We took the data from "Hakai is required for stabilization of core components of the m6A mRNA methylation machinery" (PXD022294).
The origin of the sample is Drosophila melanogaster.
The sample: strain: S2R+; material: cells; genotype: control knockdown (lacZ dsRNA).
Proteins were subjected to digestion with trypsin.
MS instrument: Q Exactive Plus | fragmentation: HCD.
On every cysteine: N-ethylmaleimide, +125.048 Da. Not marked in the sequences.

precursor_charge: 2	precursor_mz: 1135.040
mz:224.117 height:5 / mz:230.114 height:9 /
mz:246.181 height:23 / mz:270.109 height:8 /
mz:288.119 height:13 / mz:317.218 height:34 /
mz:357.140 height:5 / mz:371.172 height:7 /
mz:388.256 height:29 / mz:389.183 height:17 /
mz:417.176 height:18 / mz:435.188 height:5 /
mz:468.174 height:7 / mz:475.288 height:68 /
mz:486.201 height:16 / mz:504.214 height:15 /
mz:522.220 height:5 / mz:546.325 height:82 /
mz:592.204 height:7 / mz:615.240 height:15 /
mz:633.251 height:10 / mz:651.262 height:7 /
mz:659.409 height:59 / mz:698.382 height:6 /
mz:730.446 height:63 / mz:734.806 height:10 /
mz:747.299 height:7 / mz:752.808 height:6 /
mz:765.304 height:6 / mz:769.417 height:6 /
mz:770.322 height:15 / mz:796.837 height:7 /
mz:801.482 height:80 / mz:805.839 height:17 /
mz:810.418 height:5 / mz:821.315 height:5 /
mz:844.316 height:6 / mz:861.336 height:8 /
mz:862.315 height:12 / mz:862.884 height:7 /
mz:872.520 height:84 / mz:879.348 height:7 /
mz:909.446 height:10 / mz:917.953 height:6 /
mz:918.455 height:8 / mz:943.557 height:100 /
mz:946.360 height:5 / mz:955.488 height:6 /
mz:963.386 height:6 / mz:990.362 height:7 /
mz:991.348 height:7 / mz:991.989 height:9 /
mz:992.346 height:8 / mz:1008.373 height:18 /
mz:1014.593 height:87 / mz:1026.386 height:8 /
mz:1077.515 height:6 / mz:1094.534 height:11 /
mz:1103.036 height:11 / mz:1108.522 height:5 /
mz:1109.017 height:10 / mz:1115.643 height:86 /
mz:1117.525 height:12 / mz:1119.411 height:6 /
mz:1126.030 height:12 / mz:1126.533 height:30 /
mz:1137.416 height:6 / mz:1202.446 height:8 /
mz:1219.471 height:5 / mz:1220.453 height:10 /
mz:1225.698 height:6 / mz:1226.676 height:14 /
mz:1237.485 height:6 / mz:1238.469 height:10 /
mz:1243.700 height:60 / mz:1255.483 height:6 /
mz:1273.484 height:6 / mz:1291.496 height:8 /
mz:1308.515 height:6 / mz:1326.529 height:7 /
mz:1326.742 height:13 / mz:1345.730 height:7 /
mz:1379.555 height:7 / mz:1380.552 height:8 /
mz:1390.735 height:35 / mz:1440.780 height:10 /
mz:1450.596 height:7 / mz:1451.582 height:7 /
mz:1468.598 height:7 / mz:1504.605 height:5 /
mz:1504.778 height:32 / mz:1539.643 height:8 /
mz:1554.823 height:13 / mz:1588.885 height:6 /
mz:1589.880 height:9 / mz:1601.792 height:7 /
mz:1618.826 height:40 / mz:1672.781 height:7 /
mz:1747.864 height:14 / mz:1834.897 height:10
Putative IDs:
1. EGTFSENNM[+15.9949]QTAAAAALASAAVK - very strong, 99%
Modified residues: oxidation on M9
Calculated mass: 2268.0692 Da
Share of listed intensity explained: 80%
Backbone bonds with an ion: 19 of 22
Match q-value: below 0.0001
Source protein: Brahma associated protein 155 kDa (mor, Q9VF03)
Protein positions: 938-960
Taxon: Drosophila melanogaster
Measured neutral mass: 2268.065 Da
Stretches of unproven order: E1-T3, V22-K23
Ion assignments: 230.114 = internal QT | 246.181 = y2 | 270.109 = b3-18 | 288.119 = b3 | 317.218 = y3 | 388.256 = y4 | 417.176 = b4-18 | 435.188 = b4 | 475.288 = y5 | 504.214 = b5-18 | 522.220 = b5 | 546.325 = y6 | 633.251 = b6-18 | 651.262 = b6 | 659.409 = y7 | 730.446 = y8 | 747.299 = b7-18 | 765.304 = b7 | 801.482 = y9 | 861.336 = b8-18 | 862.315 = b8-17 | 872.520 = y10 | 879.348 = b8 | 909.446 = y19-17(2+) | 917.953 = y19(2+) | 918.455 = y19(2+) 13C | 943.557 = y11 | 1008.373 = b9-18 | 1014.593 = y12 | 1026.386 = b9 | 1103.036 = precursor-64(2+) | 1115.643 = y13 | 1126.030 = precursor-18(2+) | 1126.533 = precursor-17(2+) | 1137.416 = b10-17 | 1225.698 = y14-18 | 1226.676 = y14-17 | 1237.485 = b11-18 | 1238.469 = b11-17 | 1243.700 = y14 | 1255.483 = b11 | 1308.515 = b12-18 | 1326.529 = b12 | 1326.742 = y15-64 | 1379.555 = b13-18 | 1380.552 = b13-18 13C | 1390.735 = y15 | 1440.780 = y16-64 | 1450.596 = b14-18 | 1451.582 = b14-17 | 1468.598 = b14 | 1504.778 = y16 | 1539.643 = b15 | 1554.823 = y17-64 | 1601.792 = y17-17 | 1618.826 = y17 | 1747.864 = y18 | 1834.897 = y19